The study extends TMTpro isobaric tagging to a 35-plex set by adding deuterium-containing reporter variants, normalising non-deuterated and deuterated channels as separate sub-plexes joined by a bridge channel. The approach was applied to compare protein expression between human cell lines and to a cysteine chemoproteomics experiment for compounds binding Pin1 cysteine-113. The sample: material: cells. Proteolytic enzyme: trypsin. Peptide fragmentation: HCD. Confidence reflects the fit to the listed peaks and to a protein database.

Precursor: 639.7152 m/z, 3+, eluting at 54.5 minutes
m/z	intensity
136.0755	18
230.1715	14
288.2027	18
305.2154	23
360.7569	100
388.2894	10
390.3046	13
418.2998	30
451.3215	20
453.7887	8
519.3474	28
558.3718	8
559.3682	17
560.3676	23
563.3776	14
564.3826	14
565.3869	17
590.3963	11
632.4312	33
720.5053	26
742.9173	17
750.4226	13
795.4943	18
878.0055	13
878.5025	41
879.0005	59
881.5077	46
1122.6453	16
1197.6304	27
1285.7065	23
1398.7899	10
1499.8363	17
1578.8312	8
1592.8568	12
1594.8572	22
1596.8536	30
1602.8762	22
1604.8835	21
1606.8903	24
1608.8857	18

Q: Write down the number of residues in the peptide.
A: Its length is 11 residues.

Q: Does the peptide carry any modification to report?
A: Yes, it is modified: a TMTpro tag on the N-terminus and a TMTpro tag on K11.

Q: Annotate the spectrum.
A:
  451.3215 y1 +K(tmtpro)
  720.5053 y3 +LR
  360.7569 y3 2+
  453.7887 y5 2+ +AD
  1122.6453 y7 +SE
  1285.7065 y8 +Y
  1398.7899 y9 +I
  1499.8363 y10 +T
  750.4226 y10 2+
  418.2998 b1 +(tmtpro)-L
  519.3474 b2 +T
  632.4312 b3 +I
  795.4943 b4 +Y
  1197.6304 b8
  590.3963 y2-NH3
  390.3046 a1
  136.0755 imm. Y
  305.2154 cleaved tag

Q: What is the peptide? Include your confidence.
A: (tmtpro)-LTIYSEADLRK(tmtpro) (confident, 99%)